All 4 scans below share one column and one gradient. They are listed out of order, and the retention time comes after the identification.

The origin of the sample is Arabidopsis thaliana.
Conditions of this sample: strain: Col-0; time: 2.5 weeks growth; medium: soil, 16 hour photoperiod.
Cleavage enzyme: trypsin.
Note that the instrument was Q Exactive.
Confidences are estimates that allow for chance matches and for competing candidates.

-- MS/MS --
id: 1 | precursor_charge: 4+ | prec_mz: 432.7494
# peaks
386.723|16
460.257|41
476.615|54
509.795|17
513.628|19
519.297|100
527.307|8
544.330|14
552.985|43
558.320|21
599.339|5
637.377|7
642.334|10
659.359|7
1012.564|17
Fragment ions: 544.330 is y5+ | 659.359 is y6+ | 386.723 is y7++ | 460.257 is y8++ | 509.795 is y9++ | 558.320 is y10++ | 476.615 is y13+++ | 519.297 is y14+++ | 552.985 is y15+++ | 527.307 is y5-NH3+ | 642.334 is y6-NH3+ | 599.339 is y11-NH3++
Plausible peptides:
1. ATQGRVPVFLDGGVRR	99%
RT (min): 27.8

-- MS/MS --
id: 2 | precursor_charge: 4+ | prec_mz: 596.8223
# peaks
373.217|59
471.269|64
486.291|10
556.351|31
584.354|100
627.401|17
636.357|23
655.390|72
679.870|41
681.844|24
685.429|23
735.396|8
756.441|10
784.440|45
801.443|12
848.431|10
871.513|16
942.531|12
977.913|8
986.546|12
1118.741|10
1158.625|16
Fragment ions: 486.291 is y4+ | 685.429 is y6+ | 871.513 is y7+ | 942.531 is y8+ | 1158.625 is y10+ | 636.357 is y11++ | 679.870 is y12++ | 471.269 is b5+ | 584.354 is b6+ | 655.390 is b7+ | 784.440 is b8+ | 735.396 is y13-NH3++ | 756.441 is a8+
Plausible peptides:
1. RVSAGLAENQSLSEAWAKIPEK	99%
RT (min): 32.4

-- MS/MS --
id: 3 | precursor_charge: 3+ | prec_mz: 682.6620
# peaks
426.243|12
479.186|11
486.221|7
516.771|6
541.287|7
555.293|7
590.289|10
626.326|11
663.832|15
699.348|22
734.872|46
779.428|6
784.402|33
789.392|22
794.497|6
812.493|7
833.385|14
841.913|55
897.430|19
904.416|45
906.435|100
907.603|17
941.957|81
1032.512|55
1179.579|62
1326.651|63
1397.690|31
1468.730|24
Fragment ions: 426.243 is y4+ | 555.293 is y5+ | 626.326 is y6+ | 789.392 is y7+ | 904.416 is y8+ | 1032.512 is y9+ | 1179.579 is y10+ | 590.289 is y10++ | 1326.651 is y11+ | 663.832 is y11++ | 1397.690 is y12+ | 699.348 is y12++ | 1468.730 is y13+ | 734.872 is y13++ | 784.402 is y14++ | 841.913 is y15++ | 906.435 is y16++ | 941.957 is y17++ | 479.186 is b4+ | 897.430 is y16-H2O++
Plausible peptides:
1. YAEDVAAFFKDYAEAHAK	99%
RT (min): 36.7

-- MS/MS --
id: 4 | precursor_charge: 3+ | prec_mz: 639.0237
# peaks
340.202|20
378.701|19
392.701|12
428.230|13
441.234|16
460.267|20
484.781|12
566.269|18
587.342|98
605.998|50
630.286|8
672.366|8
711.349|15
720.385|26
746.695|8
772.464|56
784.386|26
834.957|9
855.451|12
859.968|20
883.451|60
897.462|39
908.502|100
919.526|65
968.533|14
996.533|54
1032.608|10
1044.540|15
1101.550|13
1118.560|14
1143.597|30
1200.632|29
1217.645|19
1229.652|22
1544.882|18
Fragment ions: 587.342 is y5+ | 772.464 is y7+ | 919.526 is y8+ | 460.267 is y8++ | 1032.608 is y9+ | 859.968 is y14++ | 908.502 is y15++ | 605.998 is y15+++ | 720.385 is b6+ | 883.451 is b7+ | 996.533 is b8+ | 1143.597 is b9+ | 1200.632 is b10+ | 855.451 is a7+ | 968.533 is a8+ | 441.234 is internal PIET | 784.386 is internal PGRFYY
Plausible peptides:
1. VPGRFYYLFGKPIETK	99%
RT (min): 33.1